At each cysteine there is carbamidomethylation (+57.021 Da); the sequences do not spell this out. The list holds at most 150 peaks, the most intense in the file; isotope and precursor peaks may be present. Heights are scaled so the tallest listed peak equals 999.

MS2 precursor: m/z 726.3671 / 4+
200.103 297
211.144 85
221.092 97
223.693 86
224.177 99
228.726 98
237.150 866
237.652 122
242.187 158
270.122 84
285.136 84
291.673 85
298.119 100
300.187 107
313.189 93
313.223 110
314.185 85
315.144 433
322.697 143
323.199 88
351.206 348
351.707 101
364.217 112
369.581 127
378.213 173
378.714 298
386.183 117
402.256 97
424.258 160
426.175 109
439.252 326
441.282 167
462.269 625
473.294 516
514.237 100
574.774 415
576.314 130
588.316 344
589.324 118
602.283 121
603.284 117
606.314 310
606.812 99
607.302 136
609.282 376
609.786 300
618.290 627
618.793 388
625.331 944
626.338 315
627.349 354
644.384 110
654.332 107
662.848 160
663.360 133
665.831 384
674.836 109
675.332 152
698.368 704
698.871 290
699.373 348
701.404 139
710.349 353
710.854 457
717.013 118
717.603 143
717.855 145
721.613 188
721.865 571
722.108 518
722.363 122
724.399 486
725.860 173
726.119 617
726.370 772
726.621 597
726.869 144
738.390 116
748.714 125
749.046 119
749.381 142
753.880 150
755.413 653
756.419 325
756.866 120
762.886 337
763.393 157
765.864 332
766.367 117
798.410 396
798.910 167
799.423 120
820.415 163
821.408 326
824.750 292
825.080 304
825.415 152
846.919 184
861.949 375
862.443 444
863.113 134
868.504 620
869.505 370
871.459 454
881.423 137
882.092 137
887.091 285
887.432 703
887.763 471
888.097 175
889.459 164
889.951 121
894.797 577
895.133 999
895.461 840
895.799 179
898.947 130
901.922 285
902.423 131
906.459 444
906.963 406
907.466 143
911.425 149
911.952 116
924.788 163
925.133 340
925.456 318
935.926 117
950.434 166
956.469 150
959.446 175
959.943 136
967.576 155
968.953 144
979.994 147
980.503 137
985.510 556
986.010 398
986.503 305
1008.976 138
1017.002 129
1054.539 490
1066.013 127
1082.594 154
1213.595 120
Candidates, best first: {"KIAQWQLVDSNAEALSFFELDAARR with an aluminium ion in place of three protons (+23.958 Da) (unlocalised)": 0.90}
Protein: Soluble lytic murein transglycosylase SdpA (sdpA, A0A0H3C7P1); Measured neutral mass: 2901.439 Da
Ions assigned: b2-H2O+ 224.177, y4++ 237.150, y4++ isotope 237.652, b2+ 242.187, int(IAQ) 313.189, b3+ 313.223, b5++ 314.185, y6++ 351.206, y6++ isotope 351.707, b6++ 378.213, int(AQW) 386.183, y3+ 402.256, b4-NH3+ 424.258, b4+ 441.282, y4+ 473.294, int(AQWQ) 514.237, y5+ 588.316, y5+ isotope 589.324, y10++ 606.314, y10++ isotope 606.812, y11-NH3++ 654.332, y11++ 662.848, y12++ 698.368, y12++ isotope 698.871, y12++ 2nd isotope 699.373, y6+ 701.404, precursor-H2O++++ 721.865, precursor-NH3++++ 722.108, precursor-NH3++++ isotope 722.363, b6-NH3+ 738.390, y13-H2O++ 753.880, b6+ 755.413, b6+ isotope 756.419, y13++ 762.886, y13++ isotope 763.393, y14++ 798.410, y14++ isotope 798.910, y15-NH3++ 846.919, b7+ 868.504, b7+ isotope 869.505, b16-NH3++ 881.423, y16++ 898.947, y24+++ 925.456, y17-H2O++ 959.446, y17-H2O++ isotope 959.943, b8+ 967.576, y18-H2O++ 1008.976, y19-NH3++ 1066.013

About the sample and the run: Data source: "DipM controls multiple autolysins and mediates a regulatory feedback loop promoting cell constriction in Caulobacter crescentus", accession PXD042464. Organism(s): Caulobacter vibrioides. Sample conditions: strain: NA1000 derivative; material: cells; extract: anti-FLAG co-immunoprecipitation after formaldehyde crosslinking. The protease used was trypsin. Mass spectrometer: Q Exactive Plus. Fragmentation method: HCD.